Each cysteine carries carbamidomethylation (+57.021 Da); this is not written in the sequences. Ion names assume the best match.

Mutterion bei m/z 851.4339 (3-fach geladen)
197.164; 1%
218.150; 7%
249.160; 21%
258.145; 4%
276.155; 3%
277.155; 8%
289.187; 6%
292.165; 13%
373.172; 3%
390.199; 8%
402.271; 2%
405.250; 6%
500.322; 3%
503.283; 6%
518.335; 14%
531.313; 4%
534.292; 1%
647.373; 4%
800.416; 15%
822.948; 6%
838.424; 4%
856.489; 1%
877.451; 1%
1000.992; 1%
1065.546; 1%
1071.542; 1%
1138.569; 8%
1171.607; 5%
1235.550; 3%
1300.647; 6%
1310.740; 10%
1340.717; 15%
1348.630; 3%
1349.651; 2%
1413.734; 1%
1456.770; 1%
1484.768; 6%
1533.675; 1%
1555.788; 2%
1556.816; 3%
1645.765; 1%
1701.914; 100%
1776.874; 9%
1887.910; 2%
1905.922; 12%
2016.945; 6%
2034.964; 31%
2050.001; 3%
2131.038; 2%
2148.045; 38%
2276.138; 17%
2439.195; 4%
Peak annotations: {"y2 +EK": 276.155, "y3 +N": 390.199, "y4 +I": 503.283, "y7 +PAE": 800.416, "y9 +RD": 1071.542, "y12 +GIV": 1340.717, "y15(2+) +GYD": 838.424, "y16 +T": 1776.874, "y17 +E": 1905.922, "y18 +E": 2034.964, "y19 +L": 2148.045, "y20 +K": 2276.138, "y20(2+)": 1138.569, "y21 +Y": 2439.195, "b2 +IY": 277.155, "b3 +K": 405.250, "b4 +L": 518.335, "b5 +E": 647.373, "b18": 2050.001, "y2-H2O": 258.145, "y3-NH3": 373.172, "y17-H2O": 1887.910, "y18-H2O": 2016.945, "y19-NH3": 2131.038, "b4-H2O": 500.322, "a2": 249.160, "int. YK": 292.165, "int. YKLE": 534.292}
Peptide call: IYKLEETGYDGIVRDPAEINEK (0.99)
Molecular formula: C113H178N28O39 | Calculated monoisotopic mass: 2551.2806 Da | Error: -0.3 ppm | Bonds covered: 13 of 21 | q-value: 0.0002 | Organism: Nitrososphaera viennensis | Order taken from the database: G8-D10, G11-V13, R14-D15, P16-E18, E21-K22

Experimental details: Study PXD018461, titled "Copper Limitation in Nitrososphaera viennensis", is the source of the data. The specimen is from Nitrososphaera viennensis EN76. Sample conditions: strain: EN76; material: cells; treatment: copper limitation (TETA chelator); time: 13 days; extract: TRIzol protein extract. Digestion of the proteins employed trypsin. Recorded on Q Exactive Plus. These are deconvoluted peaks, so an ion of higher charge, the precursor included, can appear at its 1+ m/z.